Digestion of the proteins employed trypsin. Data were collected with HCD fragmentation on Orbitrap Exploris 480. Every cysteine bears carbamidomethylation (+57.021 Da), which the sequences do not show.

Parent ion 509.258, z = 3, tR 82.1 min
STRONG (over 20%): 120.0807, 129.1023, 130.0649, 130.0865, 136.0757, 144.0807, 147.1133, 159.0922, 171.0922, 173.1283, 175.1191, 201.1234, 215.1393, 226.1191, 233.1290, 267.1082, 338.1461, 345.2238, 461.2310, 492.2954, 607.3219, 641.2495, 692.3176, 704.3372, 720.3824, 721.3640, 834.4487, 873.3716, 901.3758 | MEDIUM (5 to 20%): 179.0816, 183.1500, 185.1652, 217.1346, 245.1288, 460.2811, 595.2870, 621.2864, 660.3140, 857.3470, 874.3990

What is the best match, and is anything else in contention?
EHAPWALNDFGIR
Estimated confidence: 0.99

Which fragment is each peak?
{"175.1191": "y1", "345.2238": "y3", "492.2954": "y4", "607.3219": "y5", "721.3640": "y6", "834.4487": "y7", "267.1082": "b2", "338.1461": "b3", "621.2864": "b5", "692.3176": "b6", "704.3372": "y6-NH3", "120.0807": "immonium F", "159.0922": "immonium W"}